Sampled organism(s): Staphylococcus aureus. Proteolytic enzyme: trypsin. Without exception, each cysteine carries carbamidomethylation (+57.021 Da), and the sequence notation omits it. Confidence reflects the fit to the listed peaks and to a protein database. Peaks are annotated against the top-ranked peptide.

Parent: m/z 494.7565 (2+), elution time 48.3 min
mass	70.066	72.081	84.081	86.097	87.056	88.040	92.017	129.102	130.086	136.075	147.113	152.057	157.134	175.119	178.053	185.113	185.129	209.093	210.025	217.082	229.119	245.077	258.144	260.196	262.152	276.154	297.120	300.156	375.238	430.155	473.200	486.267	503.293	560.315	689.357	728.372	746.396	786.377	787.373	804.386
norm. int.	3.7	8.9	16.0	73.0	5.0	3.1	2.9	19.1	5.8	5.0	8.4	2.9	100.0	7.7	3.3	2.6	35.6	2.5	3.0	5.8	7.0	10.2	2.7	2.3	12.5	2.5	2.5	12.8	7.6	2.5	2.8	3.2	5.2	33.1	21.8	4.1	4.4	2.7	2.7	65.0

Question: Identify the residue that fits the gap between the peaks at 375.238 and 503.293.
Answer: The observed gap, 128.055, agrees with the residue mass of glutamine (Q), 128.059.

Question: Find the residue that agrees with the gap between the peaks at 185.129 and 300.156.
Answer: Gap of 115.027 observed, consistent with residue mass 115.027 for aspartate (D).

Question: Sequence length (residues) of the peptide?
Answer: Number of residues: 9.

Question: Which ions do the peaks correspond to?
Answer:
  175.119 y1 +R
  262.152 y2 +S
  375.238 y3 +I
  503.293 y4 +Q
  560.315 y5 +G
  689.357 y6 +E
  804.386 y7 +D
  185.129 b2 +AL
  300.156 b3 +D
  486.267 y4-NH3
  786.377 y7-H2O
  157.134 a2
  217.082 internal DE-CO
  229.119 internal LD
  245.077 internal DE
  430.155 internal DEGQ
  86.097 immonium L/I
  88.040 immonium D
  787.373 y7-H2O isotope

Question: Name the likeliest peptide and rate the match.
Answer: ALDEGQISR, probability 99%

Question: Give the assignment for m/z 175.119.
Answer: The signal at m/z 175.119 is annotated y1: the last residue (R), charge 1+.